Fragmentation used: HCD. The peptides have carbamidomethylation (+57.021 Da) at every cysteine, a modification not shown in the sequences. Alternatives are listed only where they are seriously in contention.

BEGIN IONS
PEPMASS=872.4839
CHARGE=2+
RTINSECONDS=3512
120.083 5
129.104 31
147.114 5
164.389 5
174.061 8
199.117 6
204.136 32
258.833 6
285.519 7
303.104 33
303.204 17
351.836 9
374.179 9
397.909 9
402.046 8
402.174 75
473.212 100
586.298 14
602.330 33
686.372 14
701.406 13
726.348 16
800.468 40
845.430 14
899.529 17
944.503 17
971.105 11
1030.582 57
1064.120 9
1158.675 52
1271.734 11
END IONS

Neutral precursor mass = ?
Neutral mass: 1742.953 Da; formula: (m/z − 1.00728) × 2.

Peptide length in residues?
Residues: 17.

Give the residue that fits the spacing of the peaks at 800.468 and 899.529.
Between the peaks lies a gap of 99.061, matching valine (V), for which the residue mass is 99.068.

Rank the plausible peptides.
(ac)-MEVAIKMVVVGNGAVGK
Reliability: high, 99%
Other candidates: none close

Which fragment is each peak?
129.104 is y1-H2O, 147.114 is y1, 174.061 is b1, 204.136 is y2, 303.104 is b2, 303.204 is y3, 374.179 is a3, 402.174 is b3, 473.212 is b4, 586.298 is b5, 602.330 is y7, 701.406 is y8, 800.468 is y9, 845.430 is b7, 899.529 is y10, 944.503 is b8, 1030.582 is y11, 1158.675 is y12

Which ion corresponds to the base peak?
m/z 473.212 is labelled b4, which refers to the first 4 residues (MEVA), charge 1+.

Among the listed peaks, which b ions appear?
b1, b2, b3, b4, b5, b7 and b8.

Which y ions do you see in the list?
y1, y2, y3, y7, y8, y9, y10, y11 and y12.